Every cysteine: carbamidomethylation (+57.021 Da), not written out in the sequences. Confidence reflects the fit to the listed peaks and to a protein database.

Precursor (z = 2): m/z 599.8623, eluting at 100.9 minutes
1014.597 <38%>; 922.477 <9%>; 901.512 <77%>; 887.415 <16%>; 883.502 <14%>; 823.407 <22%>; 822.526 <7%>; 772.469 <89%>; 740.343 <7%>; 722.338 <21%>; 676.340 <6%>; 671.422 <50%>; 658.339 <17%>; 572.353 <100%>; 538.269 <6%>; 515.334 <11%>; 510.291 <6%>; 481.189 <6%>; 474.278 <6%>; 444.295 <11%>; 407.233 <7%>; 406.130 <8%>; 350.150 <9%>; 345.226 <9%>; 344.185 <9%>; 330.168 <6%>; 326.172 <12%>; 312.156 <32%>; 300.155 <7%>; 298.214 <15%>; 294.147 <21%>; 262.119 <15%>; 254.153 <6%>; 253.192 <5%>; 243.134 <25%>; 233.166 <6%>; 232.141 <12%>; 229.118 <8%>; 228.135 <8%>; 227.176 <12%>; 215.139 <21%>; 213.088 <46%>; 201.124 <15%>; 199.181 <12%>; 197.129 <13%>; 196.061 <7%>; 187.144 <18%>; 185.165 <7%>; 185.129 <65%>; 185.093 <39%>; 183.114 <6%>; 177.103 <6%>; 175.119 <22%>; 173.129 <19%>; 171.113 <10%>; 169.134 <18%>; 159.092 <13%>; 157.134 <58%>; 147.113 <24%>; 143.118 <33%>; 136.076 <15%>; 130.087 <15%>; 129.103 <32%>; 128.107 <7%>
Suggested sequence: ALLETVGAVLGR [99%]
Elemental formula: C53H95N15O16
Calculated mass: 1197.7081 Da
Mass error: +1.6 ppm
Matched intensity: 60%
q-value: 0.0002
Precursor neutral mass: 1197.710 Da
Order taken from the database: A1-L2
Ions assigned:
int AV-CO: 143.12
a2: 157.13
int AV: 171.11
int TV-CO: 173.13
y1: 175.12
int TV-H2O: 183.11
b2: 185.13
int LL-CO: 199.18
int TV: 201.12
int LE-CO: 215.14
int LL: 227.18
int VGA: 228.14
y2: 232.14
int LE: 243.13
b3: 298.21
int LET-H2O: 326.17
int ETV: 330.17
int LET: 344.19
y3: 345.23
y4: 444.30
b5-H2O: 510.29
y5: 515.33
y6: 572.35
y7: 671.42
y8: 772.47
y9-H2O: 883.50
y9: 901.51
y10: 1014.60
Probable second peptide in the scan: DPVFWM[Oxidation]IM[Oxidation]K/2 at m/z 599.79, with y1 147.11, b2 213.09, y2 294.15, b3 312.16, y3 407.23, y5 740.34, y6 887.42

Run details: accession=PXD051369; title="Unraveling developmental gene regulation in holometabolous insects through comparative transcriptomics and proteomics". Species of origin: Bombyx mori. Sample details: material: whole animal; time: pupa, day 3 post-pupation; stage: pupa. Enzymatic digestion was performed using trypsin. Acquired on Orbitrap Exploris 480 with HCD.